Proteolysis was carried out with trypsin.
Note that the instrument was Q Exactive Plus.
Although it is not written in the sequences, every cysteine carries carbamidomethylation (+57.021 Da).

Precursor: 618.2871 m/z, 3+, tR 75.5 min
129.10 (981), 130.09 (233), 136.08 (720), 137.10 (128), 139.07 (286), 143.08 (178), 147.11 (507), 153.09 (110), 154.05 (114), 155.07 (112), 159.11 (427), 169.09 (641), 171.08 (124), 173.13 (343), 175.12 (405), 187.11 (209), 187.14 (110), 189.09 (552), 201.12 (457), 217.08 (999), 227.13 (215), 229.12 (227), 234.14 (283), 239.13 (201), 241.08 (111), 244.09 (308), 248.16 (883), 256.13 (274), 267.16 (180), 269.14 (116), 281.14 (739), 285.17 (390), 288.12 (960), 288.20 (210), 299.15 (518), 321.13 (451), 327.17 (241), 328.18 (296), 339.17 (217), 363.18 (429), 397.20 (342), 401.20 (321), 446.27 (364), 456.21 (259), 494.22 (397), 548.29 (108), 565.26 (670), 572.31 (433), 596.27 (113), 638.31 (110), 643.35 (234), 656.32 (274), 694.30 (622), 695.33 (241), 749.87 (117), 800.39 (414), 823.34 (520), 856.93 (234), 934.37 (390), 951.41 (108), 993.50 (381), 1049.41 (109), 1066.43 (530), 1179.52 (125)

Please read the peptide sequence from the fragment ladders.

With m/z 618.2871 and charge 3+, the precursor has a neutral mass of 1851.839 Da.

y series read C-terminus first; origin at water plus a proton (19.018):
y1 147.11: +128.09 = K
y2 248.16: +101.05 = T
y3 363.18: +115.02 = D
y4 494.22: +131.04 = M
y5 565.26: +71.04 = A
y6 694.30: +129.04 = E
y7 823.34: +129.04 = E
y8 951.41: +128.07 = Q
y9 1066.43: +115.02 = D
y10 1179.52: +113.09 = L/I
From the last y ion to the intact peptide (MH+): 673.33 = a stretch of undetermined residues

Here is the b series, read from the N-terminus and starting from a proton (1.007):
b2 217.08: +216.07 = a gap (could be D + T, or E + S, in either order)
b3 288.12: +71.04 = A
b4 401.20: +113.08 = L/I

Across the two ladders, b 401.20 to the complement of y 1179.52: 273.13 = a gap (could be C(+57.02) + L/I, in either order)

The steps fix [216.07]AL[273.13]LDQEEAMDTK, where a mass stands for residues that they leave open. Any L could be I.

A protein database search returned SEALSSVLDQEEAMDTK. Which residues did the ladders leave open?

SE accounts for the 216.07 gap (calc. 216.075).
SSV accounts for the 273.13 gap (calc. 273.132).
The whole peptide comes to 1851.841 Da, against 1851.839 measured.

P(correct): 0.99
Identified fragments: b(2) 217.08; y(1)-H2O 129.10; b(3) 288.12; y(2) 248.16; y(5) 565.26; y(6) 694.30; a(2) 189.09; y(9) 1066.43; y(7) 823.34; y(1) 147.11; y(3) 363.18; y(4) 494.22; y(8)-NH3 934.37; b(4) 401.20; b(7)-H2O 656.32; y(1)-NH3 130.09; y(10) 1179.52; y(9)-NH3 1049.41; y(8) 951.41